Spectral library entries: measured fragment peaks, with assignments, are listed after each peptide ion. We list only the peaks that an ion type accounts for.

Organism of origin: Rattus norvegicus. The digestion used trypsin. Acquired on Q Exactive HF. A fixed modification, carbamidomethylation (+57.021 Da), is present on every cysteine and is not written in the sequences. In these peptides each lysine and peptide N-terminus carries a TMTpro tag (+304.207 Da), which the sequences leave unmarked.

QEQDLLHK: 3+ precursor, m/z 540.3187
• 110.07 → 73 (immonium H)
• 251.15 → 3 (int. LH)
• 305.21 → 22 (whole tag)
• 433.27 → 22 (b(1))
• 451.32 → 64 (y(1))
• 562.32 → 24 (b(2))
• 570.37 → 4 (y(2)-H2O)
• 588.38 → 92 (y(2))
• 690.37 → 6 (b(3))
• 701.46 → 3 (y(3))
• 805.40 → 100 (b(4))
• 918.49 → 14 (b(5))
Reliability: 99%

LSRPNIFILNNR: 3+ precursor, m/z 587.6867
• 112.09 → 6 (immonium R-NH3)
• 120.08 → 11 (immonium F)
• 158.09 → 4 (y(1)-NH3)
• 175.12 → 18 (y(1))
• 272.14 → 6 (y(2)-NH3)
• 386.18 → 5 (y(3)-NH3)
• 403.20 → 4 (y(3))
• 418.30 → 6 (b(1))
• 516.29 → 10 (y(4))
• 629.37 → 13 (y(5))
• 644.40 → 11 (b(3)-NH3)
• 661.43 → 6 (b(3))
• 776.44 → 25 (y(6))
• 855.50 → 8 (b(5)-NH3)
• 889.52 → 7 (y(7))
• 957.62 → 5 (a(6))
• 985.61 → 4 (b(6))
• 1003.56 → 5 (y(8))
• 1100.62 → 45 (y(9))
• 1132.68 → 18 (b(7))
• 1217.77 → 5 (a(8))
• 1239.69 → 5 (y(10)-NH3)
• 1245.76 → 18 (b(8))
• 1326.73 → 12 (y(11)-NH3)
• 1358.85 → 9 (b(9))
• 1472.89 → 8 (b(10))
• 1761.04 → 100 (precursor)
Reliability: 99%

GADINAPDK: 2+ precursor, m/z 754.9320
• 305.21 → 12 (whole tag)
• 362.24 → 5 (b(1))
• 405.28 → 3 (a(2))
• 433.27 → 6 (b(2))
• 451.32 → 28 (y(1))
• 548.30 → 45 (b(3))
• 566.35 → 3 (y(2))
• 633.39 → 3 (a(4))
• 661.38 → 16 (b(4))
• 663.40 → 61 (y(3))
• 734.44 → 20 (y(4))
• 745.92 → 2 (precursor-H2O 2+)
• 747.43 → 4 (a(5))
• 775.43 → 39 (b(5))
• 818.47 → 10 (a(6))
• 831.45 → 3 (y(5)-NH3)
• 846.46 → 49 (b(6))
• 848.48 → 17 (y(5))
• 961.56 → 15 (y(6))
• 1041.51 → 2 (b(8)-NH3)
• 1058.54 → 17 (b(8))
• 1076.59 → 4 (y(7))
• 1147.63 → 2 (y(8))
• 1508.85 → 100 (precursor)
Reliability: 99%

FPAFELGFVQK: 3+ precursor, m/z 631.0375
• 120.08 → 88 (immonium F)
• 171.11 → 2 (int. LG)
• 177.10 → 5 (int. GF-CO)
• 200.14 → 5 (int. VQ-CO)
• 205.10 → 3 (int. GF)
• 215.14 → 2 (int. EL-CO)
• 225.12 → 4 (int. EL-H2O)
• 228.13 → 10 (int. VQ)
• 243.13 → 4 (int. EL)
• 277.12 → 11 (int. FE)
• 305.21 → 9 (whole tag)
• 424.29 → 5 (a(1))
• 445.21 → 3 (int. PAFE)
• 451.32 → 44 (y(1))
• 452.28 → 39 (b(1))
• 561.37 → 13 (y(2)-H2O)
• 562.35 → 28 (y(2)-NH3)
• 579.38 → 55 (y(2))
• 592.38 → 3 (a(3))
• 620.37 → 70 (b(3))
• 678.45 → 22 (y(3))
• 739.45 → 6 (a(4))
• 767.44 → 57 (b(4))
• 825.51 → 6 (y(4))
• 868.49 → 6 (a(5))
• 882.54 → 12 (y(5))
• 896.48 → 100 (b(5))
• 1009.57 → 10 (b(6))
• 1066.59 → 28 (b(7))
• 1185.66 → 2 (a(8))
• 1213.66 → 4 (b(8))
Reliability: 99%

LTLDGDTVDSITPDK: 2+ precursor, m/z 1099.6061
• 305.21 → 18 (whole tag)
• 390.30 → 11 (a(1))
• 418.30 → 31 (b(1))
• 451.32 → 48 (y(1))
• 519.35 → 19 (b(2))
• 566.35 → 4 (y(2))
• 604.44 → 3 (a(3))
• 614.42 → 4 (b(3)-H2O)
• 632.43 → 13 (b(3))
• 663.40 → 100 (y(3))
• 747.46 → 48 (b(4))
• 764.45 → 50 (y(4))
• 877.53 → 7 (y(5))
• 919.51 → 12 (b(6))
• 964.56 → 12 (y(6))
• 1002.55 → 5 (b(7)-H2O)
• 1020.55 → 18 (b(7))
• 1079.59 → 14 (y(7))
• 1119.62 → 15 (b(8))
Reliability: 99%